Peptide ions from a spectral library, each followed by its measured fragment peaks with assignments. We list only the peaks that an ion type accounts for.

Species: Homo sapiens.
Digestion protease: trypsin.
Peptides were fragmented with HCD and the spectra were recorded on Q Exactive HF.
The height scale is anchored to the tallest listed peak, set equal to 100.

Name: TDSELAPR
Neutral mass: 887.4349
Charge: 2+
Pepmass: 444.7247
# M/Z	intensity [%]	assignment
158.092	6.6	y1-17
175.119	26.4	y1
185.129	8.0	int LA
189.087	47.1	a2
199.072	9.6	b2-18
217.082	61.7	b2
255.145	45.1	y2-17
272.172	29.7	y2
286.103	11.8	b3-18
304.114	6.8	b3
326.182	10.2	y3-17
330.167	9.8	int SEL
343.209	43.9	y3
415.145	5.1	b4-18
456.293	81.2	y4
567.323	7.8	y5-18
585.336	24.4	y5
654.354	4.5	y6-18
672.368	100.0	y6
769.387	6.3	y7-18
787.394	21.9	y7
How sure: very strong, 99%

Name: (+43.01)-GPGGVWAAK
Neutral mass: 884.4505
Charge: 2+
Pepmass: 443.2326
# M/Z	intensity [%]	assignment
127.087	39.6	int PG-28
129.102	17.2	y1-18
130.086	13.3	y1-17
147.113	21.8	y1
155.081	23.7	int PG
159.092	16.5	imm. W
198.087	6.8	b2
200.139	5.1	y2-18
201.122	2.0	y2-17
212.103	12.5	int PGG
214.118	2.0	int GGV
218.150	25.3	y2
230.127	1.8	int WA-28
255.108	4.1	b3
258.123	6.5	int WA
286.156	3.1	int VW
289.187	23.6	y3
311.171	7.9	int PGGV
312.130	2.9	b4
329.160	4.4	int WAA
343.177	3.7	int GVW
357.192	3.3	int VWA
393.219	24.7	y8(2+)
400.197	4.5	int GGVW
414.213	4.7	int GVWA
457.255	1.5	y4-18
475.266	29.5	y4
497.252	5.4	int PGGVW
568.287	5.8	int PGGVWA
574.334	8.0	y5
631.355	21.7	y6
688.376	100.0	y7
How sure: strong, 85%